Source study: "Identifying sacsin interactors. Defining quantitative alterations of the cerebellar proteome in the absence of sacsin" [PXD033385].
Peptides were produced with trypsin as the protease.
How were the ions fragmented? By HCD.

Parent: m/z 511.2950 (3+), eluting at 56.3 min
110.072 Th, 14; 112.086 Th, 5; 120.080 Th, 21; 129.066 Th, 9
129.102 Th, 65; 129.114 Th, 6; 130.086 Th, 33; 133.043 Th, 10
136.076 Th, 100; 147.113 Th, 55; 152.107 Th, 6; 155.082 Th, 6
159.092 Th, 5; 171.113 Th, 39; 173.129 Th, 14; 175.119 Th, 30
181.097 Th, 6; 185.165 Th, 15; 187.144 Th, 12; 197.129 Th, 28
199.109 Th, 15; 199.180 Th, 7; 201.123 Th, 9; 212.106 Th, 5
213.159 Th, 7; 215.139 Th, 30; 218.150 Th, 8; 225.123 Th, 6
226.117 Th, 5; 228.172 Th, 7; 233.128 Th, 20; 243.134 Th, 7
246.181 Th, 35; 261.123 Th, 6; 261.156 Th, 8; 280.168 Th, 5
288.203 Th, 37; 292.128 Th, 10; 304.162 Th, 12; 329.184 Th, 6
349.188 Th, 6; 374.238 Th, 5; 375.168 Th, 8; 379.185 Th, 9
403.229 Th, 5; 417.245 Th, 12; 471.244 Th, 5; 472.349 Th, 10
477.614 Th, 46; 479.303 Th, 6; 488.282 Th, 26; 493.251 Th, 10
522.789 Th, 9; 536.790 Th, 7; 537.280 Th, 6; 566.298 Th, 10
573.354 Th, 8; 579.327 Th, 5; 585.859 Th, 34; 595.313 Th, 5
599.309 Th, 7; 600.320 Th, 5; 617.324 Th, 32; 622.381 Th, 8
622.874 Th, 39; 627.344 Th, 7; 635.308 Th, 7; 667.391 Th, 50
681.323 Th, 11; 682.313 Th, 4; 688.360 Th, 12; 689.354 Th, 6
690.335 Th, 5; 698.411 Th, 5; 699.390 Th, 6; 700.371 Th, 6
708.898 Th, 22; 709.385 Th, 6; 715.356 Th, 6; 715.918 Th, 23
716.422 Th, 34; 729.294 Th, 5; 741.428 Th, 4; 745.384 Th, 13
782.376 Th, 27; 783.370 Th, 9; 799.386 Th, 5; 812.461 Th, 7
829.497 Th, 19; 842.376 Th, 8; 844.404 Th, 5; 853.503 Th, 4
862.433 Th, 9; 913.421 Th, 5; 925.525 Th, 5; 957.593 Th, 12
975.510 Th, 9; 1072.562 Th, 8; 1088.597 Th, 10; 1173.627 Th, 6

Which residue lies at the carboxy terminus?
Lysine, i.e. K.

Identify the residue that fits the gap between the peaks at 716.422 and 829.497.
Taking the difference yields 113.075, in agreement with leucine or isoleucine (L/I), residue mass 113.084.

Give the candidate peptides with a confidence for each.
TPYGGVKLEDLIVK - 99%

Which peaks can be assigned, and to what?
129.102 [y1-H2O] | 130.086 [y1-NH3] | 136.076 [immonium Y] | 147.113 [y1] | 171.113 [a2] | 181.097 [b2-H2O] | 199.109 [b2] | 228.172 [y2-H2O] | 246.181 [y2] | 375.168 [internal PYGG] | 471.244 [internal LEDL] | 472.349 [y4] | 477.614 [y13 3+] | 479.303 [y8 2+] | 585.859 [y11 2+] | 667.391 [y12 2+] | 698.411 [y6-H2O] | 699.390 [y6-NH3] | 715.918 [y13 2+] | 716.422 [y6] | 829.497 [y7] | 957.593 [y8] | 1173.627 [b11]